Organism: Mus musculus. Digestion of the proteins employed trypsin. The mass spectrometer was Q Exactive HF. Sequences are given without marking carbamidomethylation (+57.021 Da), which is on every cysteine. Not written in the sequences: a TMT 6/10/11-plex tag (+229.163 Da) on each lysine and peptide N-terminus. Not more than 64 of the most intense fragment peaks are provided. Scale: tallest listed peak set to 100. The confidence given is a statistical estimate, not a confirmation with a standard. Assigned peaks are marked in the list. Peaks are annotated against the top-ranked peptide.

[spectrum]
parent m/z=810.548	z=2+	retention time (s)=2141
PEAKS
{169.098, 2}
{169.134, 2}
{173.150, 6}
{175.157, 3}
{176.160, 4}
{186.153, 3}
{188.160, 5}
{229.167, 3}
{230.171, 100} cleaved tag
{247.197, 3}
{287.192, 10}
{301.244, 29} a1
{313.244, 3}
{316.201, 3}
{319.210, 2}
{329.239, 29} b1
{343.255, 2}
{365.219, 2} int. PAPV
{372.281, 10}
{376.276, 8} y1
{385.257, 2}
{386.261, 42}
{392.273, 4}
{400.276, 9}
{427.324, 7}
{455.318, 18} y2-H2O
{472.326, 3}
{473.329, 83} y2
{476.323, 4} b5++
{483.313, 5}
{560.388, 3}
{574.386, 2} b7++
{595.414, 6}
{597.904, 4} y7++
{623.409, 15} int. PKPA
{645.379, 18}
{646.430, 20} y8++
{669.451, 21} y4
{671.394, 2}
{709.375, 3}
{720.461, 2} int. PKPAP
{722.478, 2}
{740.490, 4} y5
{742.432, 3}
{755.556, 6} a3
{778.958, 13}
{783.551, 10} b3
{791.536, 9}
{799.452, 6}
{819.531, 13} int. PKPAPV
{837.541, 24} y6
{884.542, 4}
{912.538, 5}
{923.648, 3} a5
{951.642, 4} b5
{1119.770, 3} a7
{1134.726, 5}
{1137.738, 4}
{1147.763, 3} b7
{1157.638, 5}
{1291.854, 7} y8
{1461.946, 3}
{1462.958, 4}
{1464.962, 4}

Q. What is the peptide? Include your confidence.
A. VPKPAPVPK, almost certain, 99%

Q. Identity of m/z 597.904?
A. The ion y7++ accounts for m/z 597.904: the last 7 residues (KPAPVPK), charge 2+.

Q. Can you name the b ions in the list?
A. b1, b3, b5 and b7.

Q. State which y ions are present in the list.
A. y1, y2, y4, y5, y6, y7 and y8.

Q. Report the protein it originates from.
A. Titin (Ttn, A2ASS6), residues 11083 to 11091.